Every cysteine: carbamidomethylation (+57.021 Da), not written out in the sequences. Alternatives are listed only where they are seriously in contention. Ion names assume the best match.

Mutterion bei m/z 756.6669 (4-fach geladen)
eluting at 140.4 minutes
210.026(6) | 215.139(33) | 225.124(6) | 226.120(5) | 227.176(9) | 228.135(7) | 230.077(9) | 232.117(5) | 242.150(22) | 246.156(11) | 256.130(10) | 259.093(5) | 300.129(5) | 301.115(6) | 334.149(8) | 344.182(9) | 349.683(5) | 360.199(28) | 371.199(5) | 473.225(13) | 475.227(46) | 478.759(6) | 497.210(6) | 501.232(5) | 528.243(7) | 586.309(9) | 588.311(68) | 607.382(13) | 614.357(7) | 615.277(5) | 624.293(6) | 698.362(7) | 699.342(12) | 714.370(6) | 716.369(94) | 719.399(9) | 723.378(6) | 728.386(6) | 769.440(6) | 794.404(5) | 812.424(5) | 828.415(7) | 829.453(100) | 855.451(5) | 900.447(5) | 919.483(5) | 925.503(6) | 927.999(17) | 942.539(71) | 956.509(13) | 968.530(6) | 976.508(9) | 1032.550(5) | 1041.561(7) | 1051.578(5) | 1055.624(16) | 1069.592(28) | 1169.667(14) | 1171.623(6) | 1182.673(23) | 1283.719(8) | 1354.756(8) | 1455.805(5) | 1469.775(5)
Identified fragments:
ion	m/z
y(2) +AR	246.16
y(3) +N	360.20
y(4) +D	475.23
y(5) +I	588.31
y(6) +Q	716.37
y(7) +L	829.45
y(8) +L	942.54
y(9) +I	1055.62
y(10) +N	1169.67
y(13) +DNA	1469.78
b(2) +TI	215.14
b(3) +E	344.18
b(4) +E	473.23
b(5) +L	586.31
b(6) +Q	714.37
b(7) +N	828.42
b(8) +K	956.51
b(8) 2+	478.76
b(9) +I	1069.59
b(10) +L	1182.67
b(11) +T	1283.72
b(12) +A	1354.76
b(13) +T	1455.81
b(17) 2+	928.00
b(19) 2+ +NI	1041.56
y(6)-H2O	698.36
y(6)-NH3	699.34
y(6)-H2O 2+	349.68
y(7)-NH3	812.42
b(9)-H2O	1051.58
b(13)-H2O 2+	719.40
b(17)-NH3 2+	919.48
b(18)-NH3 2+	976.51
b(19)-H2O 2+	1032.55
IL internal	227.18
NI internal	228.14
DN internal	230.08
LQ internal	242.15
EE internal	259.09
NAN internal	300.13
DNA internal	301.12
Peptide call: TIEELQNKILTATVDNANILLQIDNAR - secure, 99%
Modifications: none | Calculated mass: 3022.6299 Da | Precursor error: +2.8 ppm | Bonds covered: 22 of 26 | Source protein: Keratin, type I cytoskeletal 17 (KRT17, Q04695) | Organism: Homo sapiens | Observed mass: 3022.638 Da

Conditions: The biological material was derived from Homo sapiens. The proteins were cleaved with trypsin. The spectra were recorded on Q Exactive HF.